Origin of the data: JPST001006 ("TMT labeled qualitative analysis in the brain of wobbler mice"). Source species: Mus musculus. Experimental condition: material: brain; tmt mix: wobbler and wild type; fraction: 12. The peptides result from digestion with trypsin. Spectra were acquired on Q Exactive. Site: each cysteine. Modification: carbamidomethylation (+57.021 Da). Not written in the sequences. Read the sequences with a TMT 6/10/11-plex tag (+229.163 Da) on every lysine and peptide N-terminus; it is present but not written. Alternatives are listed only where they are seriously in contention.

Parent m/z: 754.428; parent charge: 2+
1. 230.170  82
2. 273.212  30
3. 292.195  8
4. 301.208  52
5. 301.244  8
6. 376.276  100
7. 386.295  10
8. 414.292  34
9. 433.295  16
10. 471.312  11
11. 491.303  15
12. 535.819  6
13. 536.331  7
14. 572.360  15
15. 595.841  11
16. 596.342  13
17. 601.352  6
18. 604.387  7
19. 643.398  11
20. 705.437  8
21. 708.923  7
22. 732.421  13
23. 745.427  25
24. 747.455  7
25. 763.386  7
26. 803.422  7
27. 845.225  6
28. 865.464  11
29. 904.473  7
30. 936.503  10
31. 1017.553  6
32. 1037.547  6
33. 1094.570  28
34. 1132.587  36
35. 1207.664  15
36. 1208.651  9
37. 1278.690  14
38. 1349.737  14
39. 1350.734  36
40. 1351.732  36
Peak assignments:
376.276,y1 +K
491.303,y2 +D
604.387,y3 +L
705.437,y4 +T
865.464,y5 +C
936.503,y6 +A
1037.547,y7 +T
1094.570,y8 +G
1207.664,y9 +I
301.208,b1 +A
414.292,b2 +I
471.312,b3 +G
572.360,b4 +T
643.398,b5 +A
803.422,b6 +C
904.473,b7 +T
1017.553,b8 +L
1132.587,b9 +D
273.212,a1
386.295,a2
745.427,precursor-H2O++
230.170,tag ion
Best hit: AIGTACTLDK
Match confidence: near certain
Close rivals: -
Chemical formula: C59[13C]8H116N14[15N]2O20S
Matched intensity: 70%
Bonds covered: 9 of 9
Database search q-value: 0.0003